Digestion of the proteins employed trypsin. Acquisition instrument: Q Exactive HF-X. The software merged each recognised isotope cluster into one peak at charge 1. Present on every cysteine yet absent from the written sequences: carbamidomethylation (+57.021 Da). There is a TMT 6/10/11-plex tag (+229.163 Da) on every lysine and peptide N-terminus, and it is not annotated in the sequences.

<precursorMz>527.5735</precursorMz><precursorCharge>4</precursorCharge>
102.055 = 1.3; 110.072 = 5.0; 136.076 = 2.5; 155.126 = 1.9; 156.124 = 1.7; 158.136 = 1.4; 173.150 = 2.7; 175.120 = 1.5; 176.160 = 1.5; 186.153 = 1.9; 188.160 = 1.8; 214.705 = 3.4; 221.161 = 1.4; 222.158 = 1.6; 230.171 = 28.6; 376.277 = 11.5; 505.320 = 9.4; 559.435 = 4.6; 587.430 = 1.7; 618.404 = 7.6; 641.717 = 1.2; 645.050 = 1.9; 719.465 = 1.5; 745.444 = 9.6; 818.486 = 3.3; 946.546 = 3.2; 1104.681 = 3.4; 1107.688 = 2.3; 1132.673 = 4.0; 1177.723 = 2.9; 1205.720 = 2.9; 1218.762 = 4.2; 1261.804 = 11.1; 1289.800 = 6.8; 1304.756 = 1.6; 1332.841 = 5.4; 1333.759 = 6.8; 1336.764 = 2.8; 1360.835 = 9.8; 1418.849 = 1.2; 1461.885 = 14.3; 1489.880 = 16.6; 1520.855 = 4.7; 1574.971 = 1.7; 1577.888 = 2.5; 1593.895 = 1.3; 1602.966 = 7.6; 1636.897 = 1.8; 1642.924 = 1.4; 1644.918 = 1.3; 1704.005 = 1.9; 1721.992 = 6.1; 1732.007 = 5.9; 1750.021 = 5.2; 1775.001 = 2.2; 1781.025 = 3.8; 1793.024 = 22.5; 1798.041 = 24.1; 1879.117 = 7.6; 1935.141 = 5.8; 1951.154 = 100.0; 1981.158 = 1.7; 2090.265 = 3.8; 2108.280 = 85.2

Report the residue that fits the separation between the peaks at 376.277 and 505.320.
Between the peaks lies a gap of 129.043, matching glutamate (E), for which the residue mass is 129.043.

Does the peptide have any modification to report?
No reportable modification.

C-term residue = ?
Residue: lysine (K).

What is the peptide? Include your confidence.
KCGKGAAELEK - very strong, 99%

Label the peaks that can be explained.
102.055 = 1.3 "imm. E"; 110.072 = 5.0 "?"; 136.076 = 2.5 "?"; 155.126 = 1.9 "?"; 156.124 = 1.7 "?"; 158.136 = 1.4 "?"; 173.150 = 2.7 "?"; 175.120 = 1.5 "?"; 176.160 = 1.5 "?"; 186.153 = 1.9 "?"; 188.160 = 1.8 "?"; 214.705 = 3.4 "?"; 221.161 = 1.4 "?"; 222.158 = 1.6 "?"; 230.171 = 28.6 "intact tag"; 376.277 = 11.5 "y1"; 505.320 = 9.4 "y2"; 559.435 = 4.6 "a1"; 587.430 = 1.7 "b1"; 618.404 = 7.6 "y3"; 641.717 = 1.2 "?"; 645.050 = 1.9 "?"; 719.465 = 1.5 "a2"; 745.444 = 9.6 "b8(2+)"; 818.486 = 3.3 "y5"; 946.546 = 3.2 "y7"; 1104.681 = 3.4 "?"; 1107.688 = 2.3 "?"; 1132.673 = 4.0 "?"; 1177.723 = 2.9 "?"; 1205.720 = 2.9 "?"; 1218.762 = 4.2 "b5"; 1261.804 = 11.1 "a6"; 1289.800 = 6.8 "b6"; 1304.756 = 1.6 "?"; 1332.841 = 5.4 "a7"; 1333.759 = 6.8 "?"; 1336.764 = 2.8 "?"; 1360.835 = 9.8 "b7"; 1418.849 = 1.2 "?"; 1461.885 = 14.3 "a8"; 1489.880 = 16.6 "b8"; 1520.855 = 4.7 "y10"; 1574.971 = 1.7 "a9"; 1577.888 = 2.5 "?"; 1593.895 = 1.3 "?"; 1602.966 = 7.6 "b9"; 1636.897 = 1.8 "?"; 1642.924 = 1.4 "?"; 1644.918 = 1.3 "?"; 1704.005 = 1.9 "a10"; 1721.992 = 6.1 "?"; 1732.007 = 5.9 "b10"; 1750.021 = 5.2 "?"; 1775.001 = 2.2 "?"; 1781.025 = 3.8 "?"; 1793.024 = 22.5 "?"; 1798.041 = 24.1 "?"; 1879.117 = 7.6 "?"; 1935.141 = 5.8 "?"; 1951.154 = 100.0 "?"; 1981.158 = 1.7 "?"; 2090.265 = 3.8 "?"; 2108.280 = 85.2 "?"

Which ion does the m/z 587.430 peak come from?
m/z 587.430 corresponds to b1, i.e. the first residue (K), charge 1+.

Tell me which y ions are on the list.
y1, y2, y3, y5, y7 and y10.